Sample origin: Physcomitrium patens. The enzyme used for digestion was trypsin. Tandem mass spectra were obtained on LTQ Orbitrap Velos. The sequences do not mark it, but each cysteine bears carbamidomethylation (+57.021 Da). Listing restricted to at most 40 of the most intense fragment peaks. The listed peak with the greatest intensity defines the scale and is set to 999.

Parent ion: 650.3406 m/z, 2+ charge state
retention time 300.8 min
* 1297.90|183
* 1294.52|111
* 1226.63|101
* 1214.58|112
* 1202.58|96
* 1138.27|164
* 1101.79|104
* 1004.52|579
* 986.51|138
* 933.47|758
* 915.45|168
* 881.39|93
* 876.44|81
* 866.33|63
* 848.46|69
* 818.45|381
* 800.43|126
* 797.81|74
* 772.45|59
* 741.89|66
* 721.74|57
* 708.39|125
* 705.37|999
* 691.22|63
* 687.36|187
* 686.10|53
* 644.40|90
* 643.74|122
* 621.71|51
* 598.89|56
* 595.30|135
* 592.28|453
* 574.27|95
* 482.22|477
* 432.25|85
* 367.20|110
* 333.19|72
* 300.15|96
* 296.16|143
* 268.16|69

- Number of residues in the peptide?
  A total of 12 residues.

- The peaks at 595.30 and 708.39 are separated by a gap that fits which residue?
  The gap comes to 113.09. The residue that fits is leucine or isoleucine (L/I), residue mass 113.08.

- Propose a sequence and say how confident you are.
  [Gln->pyro-Glu]-QAIADILCVGTR
Match confidence: firm
Next best: none in contention

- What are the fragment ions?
  333.19: y3, 432.25: y4, 592.28: y5, 705.37: y6, 818.45: y7, 933.47: y8, 1004.52: y9, 296.16: b3, 367.20: b4, 482.22: b5, 595.30: b6, 708.39: b7, 574.27: y5-H2O, 687.36: y6-H2O, 800.43: y7-H2O, 915.45: y8-H2O, 986.51: y9-H2O, 268.16: a3, 300.15: int. IAD

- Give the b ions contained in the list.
  b3, b4, b5, b6 and b7.

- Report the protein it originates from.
  S1 motif domain-containing protein (LOC112275177, A9TGH6), residues 86 to 97.

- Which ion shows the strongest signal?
  m/z 705.37 is assigned as y6, that is, the last 6 residues (LCVGTR), charge 1+.